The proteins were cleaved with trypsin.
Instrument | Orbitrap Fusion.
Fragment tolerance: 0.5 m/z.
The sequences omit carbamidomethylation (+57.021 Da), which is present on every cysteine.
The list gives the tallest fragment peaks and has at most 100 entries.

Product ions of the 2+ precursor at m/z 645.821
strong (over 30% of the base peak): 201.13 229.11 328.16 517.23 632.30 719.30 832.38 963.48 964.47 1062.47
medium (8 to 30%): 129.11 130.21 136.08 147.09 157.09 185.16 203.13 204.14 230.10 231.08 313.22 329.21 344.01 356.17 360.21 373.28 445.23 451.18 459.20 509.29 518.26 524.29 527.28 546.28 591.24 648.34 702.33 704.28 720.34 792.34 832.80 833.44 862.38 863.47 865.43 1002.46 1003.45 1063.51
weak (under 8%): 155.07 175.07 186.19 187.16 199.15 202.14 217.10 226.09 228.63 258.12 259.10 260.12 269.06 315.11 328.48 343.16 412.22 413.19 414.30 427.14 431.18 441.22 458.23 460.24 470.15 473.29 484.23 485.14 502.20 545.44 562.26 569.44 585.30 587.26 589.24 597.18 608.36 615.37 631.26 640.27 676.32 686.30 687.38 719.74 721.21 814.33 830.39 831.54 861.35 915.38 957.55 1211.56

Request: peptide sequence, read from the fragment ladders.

Charge 2+ and m/z 645.821 put the neutral mass of the precursor at 1289.627 Da.

y series (read from the C-terminus; start 19.018, water plus a proton):
y1 175.07: +156.05 = R
y3 373.28: +198.21 = a gap that could be P + T, or V + V
y4 460.24: +86.96 = S
y5 517.23: +56.99 = G
y6 632.30: +115.07 = D
y7 719.30: +87.00 = S
y8 832.38: +113.08 = L/I
y9 963.48: +131.10 = M
y10 1062.47: +98.99 = V
From the last y ion to the whole peptide (MH+): 228.16 = a gap that could be D + L/I, or E + V, or M + P, or N + N

Reading from the N-terminal end, the b series starts at a proton (1.007):
b2 229.11: +228.10 = a gap that could be D + L/I, or E + V, or M + P, or N + N
b3 328.16: +99.05 = V
b4 459.20: +131.04 = M

These steps get as far as (228.10 Da)VMLSDGS(198.21 Da)R, leaving the gaps open. Each L may be isoleucine.

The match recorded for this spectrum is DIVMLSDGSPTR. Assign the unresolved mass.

DI accounts for the 228.10 gap (calc. 228.111).
PT accounts for the 198.21 gap (calc. 198.100).
The whole peptide comes to 1289.629 Da, against 1289.627 measured.

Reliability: 99%
Identified fragments: {"175.07": "y1 +R", "373.28": "y3 +PT", "460.24": "y4 +S", "517.23": "y5 +G", "632.30": "y6 +D", "719.30": "y7 +S", "360.21": "y7++", "832.38": "y8 +L", "963.48": "y9 +M", "1062.47": "y10 +V", "229.11": "b2 +DI", "328.16": "b3 +V", "459.20": "b4 +M", "157.09": "y1-H2O", "258.12": "y2-H2O", "259.10": "y2-NH3", "356.17": "y3-NH3", "702.33": "y7-NH3", "441.22": "b4-H2O", "201.13": "a2", "431.18": "a4", "518.26": "y5 isotope", "964.47": "y9 isotope", "1063.51": "y10 isotope"}